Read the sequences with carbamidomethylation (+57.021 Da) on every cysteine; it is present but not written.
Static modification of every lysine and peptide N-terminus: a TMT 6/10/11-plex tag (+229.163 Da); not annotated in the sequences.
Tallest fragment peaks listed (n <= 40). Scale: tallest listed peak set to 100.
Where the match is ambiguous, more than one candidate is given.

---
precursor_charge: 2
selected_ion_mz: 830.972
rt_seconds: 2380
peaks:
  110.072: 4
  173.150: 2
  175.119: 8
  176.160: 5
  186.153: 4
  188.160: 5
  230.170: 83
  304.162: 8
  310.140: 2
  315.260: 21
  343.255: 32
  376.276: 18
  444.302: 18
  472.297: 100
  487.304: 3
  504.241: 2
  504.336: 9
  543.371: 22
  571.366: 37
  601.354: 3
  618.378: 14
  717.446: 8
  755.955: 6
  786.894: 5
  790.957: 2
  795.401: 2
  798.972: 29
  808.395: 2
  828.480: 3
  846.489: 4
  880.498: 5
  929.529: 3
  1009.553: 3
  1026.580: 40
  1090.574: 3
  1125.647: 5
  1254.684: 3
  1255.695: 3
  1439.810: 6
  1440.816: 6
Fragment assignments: {"y1": 376.276, "y2": 504.336, "y3": 618.378, "y4": 717.446, "y5": 846.489, "y7": 1090.574, "b1": 343.255, "b2": 472.297, "b3": 571.366, "y2-17": 487.304, "y3-17": 601.354, "y5-18": 828.480, "y6-64": 929.529, "y7-64": 1026.580, "y8-64": 1125.647, "y9-64": 1254.684, "b6-64": 880.498, "a1": 315.260, "a2": 444.302, "a3": 543.371, "parent-64^2+": 798.972, "whole tag": 230.170, "y9-64 isotope": 1255.695}
Sequence: LEVPM(+15.99)EVNQK (prob. 99%)
Modifications: oxidation on M5
Formula: C67[13C]8H127N15[15N]2O22S
Organism: Mus musculus
Precursor neutral mass: 1659.929 Da
Residues the ladder does not order: P4-M5

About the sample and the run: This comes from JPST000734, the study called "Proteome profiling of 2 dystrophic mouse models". The sample originates from Mus musculus. Sample conditions: strain: C57BL/6 background; material: tibialis anterior muscle; health: mixed: healthy and Duchenne muscular dystrophy models; time: 80 weeks of age; multiplexed genotypes: wild type, mdx, mdx52 (3 mice each); fraction: IEF fraction 48. Digest: trypsin. MS/MS on Q Exactive, fragmentation by HCD.